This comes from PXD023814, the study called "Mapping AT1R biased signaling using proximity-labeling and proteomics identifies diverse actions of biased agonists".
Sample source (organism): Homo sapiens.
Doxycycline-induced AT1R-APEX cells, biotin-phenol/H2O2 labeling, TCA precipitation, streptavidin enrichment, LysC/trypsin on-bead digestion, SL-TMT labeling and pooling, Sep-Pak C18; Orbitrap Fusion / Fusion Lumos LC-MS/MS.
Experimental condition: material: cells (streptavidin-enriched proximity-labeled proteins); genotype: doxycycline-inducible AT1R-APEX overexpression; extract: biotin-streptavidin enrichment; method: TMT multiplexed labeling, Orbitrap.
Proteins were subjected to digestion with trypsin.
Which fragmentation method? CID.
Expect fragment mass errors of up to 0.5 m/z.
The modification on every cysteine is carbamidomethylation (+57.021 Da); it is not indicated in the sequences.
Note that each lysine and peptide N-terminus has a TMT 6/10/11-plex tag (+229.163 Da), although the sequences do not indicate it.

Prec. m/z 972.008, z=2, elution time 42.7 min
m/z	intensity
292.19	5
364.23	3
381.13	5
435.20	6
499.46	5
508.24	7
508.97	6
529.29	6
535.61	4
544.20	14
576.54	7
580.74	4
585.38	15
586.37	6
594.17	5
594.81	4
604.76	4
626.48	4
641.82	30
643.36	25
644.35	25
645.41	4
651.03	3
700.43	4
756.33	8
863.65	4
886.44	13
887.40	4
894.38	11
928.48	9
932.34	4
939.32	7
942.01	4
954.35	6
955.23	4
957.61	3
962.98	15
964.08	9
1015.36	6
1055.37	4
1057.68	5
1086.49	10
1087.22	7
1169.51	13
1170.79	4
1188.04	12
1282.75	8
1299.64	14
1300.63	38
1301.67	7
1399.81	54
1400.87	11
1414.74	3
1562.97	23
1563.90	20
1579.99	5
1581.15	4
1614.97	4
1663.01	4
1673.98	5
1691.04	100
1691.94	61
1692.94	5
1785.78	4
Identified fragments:
y(3) 381.13
y(4) 544.20
y(5) 643.36
y(6) 756.33
y(8) 928.48
y(11) 1299.64
y(12) 1414.74
b(4) 644.35
b(6) 886.44
b(8) 1086.49
b(10) 1300.63
b(11) 1399.81
b(12) 1562.97
b(13) 1691.04
y(3)-NH3 364.23
b(9)-H2O 1169.51
b(13)-NH3 1673.98
precursor-H2O^2 962.98
b(4) iso1 645.41
b(6) iso1 887.40
b(10) iso1 1301.67
b(11) iso1 1400.87
b(12) iso1 1563.90
b(13) iso1 1691.94
Leading candidate: VSLDNQEATIVYQPH - very high, 99%
Modifications: only the fixed ones; Backbone bonds with an ion: 10 of 14; Protein match: Copper-transporting ATPase 1 (ATP7A, Q04656); Location: 204-218; Taxon: Homo sapiens; Measured neutral mass: 1942.001 Da; Order taken from the database: V1-L3, N5-Q6, P14-H15